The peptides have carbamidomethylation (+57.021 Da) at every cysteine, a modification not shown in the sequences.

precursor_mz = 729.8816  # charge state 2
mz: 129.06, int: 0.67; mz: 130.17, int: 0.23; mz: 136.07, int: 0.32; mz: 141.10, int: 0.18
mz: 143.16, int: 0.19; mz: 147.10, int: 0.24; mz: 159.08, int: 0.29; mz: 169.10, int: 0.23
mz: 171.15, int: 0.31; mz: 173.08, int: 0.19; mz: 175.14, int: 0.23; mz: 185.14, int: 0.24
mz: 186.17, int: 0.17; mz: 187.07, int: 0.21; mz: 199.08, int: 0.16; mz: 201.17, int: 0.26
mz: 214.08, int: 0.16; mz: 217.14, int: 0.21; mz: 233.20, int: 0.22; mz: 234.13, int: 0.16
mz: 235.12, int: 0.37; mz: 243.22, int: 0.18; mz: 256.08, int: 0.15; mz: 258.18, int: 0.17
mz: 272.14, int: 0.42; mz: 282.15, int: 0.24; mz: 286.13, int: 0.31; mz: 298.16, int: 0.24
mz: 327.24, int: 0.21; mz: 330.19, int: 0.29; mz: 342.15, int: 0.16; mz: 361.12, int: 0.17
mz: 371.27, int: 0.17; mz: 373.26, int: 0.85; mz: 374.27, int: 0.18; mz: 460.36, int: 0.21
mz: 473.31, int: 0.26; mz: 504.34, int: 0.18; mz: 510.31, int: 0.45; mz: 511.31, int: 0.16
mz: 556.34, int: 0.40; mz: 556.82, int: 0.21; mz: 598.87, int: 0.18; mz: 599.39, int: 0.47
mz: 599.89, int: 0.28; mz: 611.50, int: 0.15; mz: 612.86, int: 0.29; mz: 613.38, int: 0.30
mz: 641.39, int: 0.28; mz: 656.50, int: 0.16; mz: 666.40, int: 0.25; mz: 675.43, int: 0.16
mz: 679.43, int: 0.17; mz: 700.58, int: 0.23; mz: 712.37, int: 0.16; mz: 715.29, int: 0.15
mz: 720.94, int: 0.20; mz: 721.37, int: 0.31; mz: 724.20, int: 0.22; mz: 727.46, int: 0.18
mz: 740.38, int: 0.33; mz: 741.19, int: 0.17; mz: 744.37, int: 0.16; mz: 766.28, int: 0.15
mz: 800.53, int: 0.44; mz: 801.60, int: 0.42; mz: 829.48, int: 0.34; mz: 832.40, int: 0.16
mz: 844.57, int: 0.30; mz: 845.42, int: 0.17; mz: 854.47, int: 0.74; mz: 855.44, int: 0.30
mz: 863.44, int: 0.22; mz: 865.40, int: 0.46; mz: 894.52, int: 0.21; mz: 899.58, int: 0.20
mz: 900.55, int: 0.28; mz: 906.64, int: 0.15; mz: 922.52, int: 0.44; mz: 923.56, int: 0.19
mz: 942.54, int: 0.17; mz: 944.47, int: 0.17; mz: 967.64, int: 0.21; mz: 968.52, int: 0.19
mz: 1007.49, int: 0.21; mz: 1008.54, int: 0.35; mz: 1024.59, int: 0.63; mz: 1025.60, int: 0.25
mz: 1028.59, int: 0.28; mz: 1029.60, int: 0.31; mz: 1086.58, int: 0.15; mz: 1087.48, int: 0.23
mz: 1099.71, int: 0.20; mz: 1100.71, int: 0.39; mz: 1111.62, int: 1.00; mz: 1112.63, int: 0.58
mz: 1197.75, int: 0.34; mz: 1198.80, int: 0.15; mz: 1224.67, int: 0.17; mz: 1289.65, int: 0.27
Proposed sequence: FSISGLNVMHPTR
Confidence: very strong, 99%
Other possibilities: nothing close
Modified residues: none
Elemental formula: C64H103N19O18S
Calculated mass: 1457.7449 Da
Intensity explained: 33%
Species: Nitrosopumilus maritimus
Observed mass: 1457.749 Da
Residues the ladder does not order: P11-T12
Annotated peaks:
* 175.14 = y1
* 373.26 = y3
* 510.31 = y4
* 641.39 = y5
* 740.38 = y6
* 854.47 = y7
* 967.64 = y8
* 1024.59 = y9
* 1111.62 = y10
* 556.34 = y10^2
* 1224.67 = y11
* 612.86 = y11^2
* 656.50 = y12^2
* 235.12 = b2
* 1086.58 = b10
* 258.18 = y2-18
* 217.14 = b2-18
* 330.19 = b3-18
* 721.37 = p-18^2
* 374.27 = y3 13C
* 511.31 = y4 13C
* 741.19 = y6 13C
* 855.44 = y7 13C
* 1025.60 = y9 13C
* 1112.63 = y10 13C

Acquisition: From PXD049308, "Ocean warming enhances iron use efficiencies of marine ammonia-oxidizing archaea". Material from Nitrosopumilus maritimus SCM1 was analysed. Recorded for this sample: strain: SCM1; material: whole cells; medium: trace metal clean medium with 1 mM ammonia. Cleavage enzyme: trypsin. Tandem mass spectra were obtained on Orbitrap Fusion. MS2 resolution: low (0.5 m/z tolerance).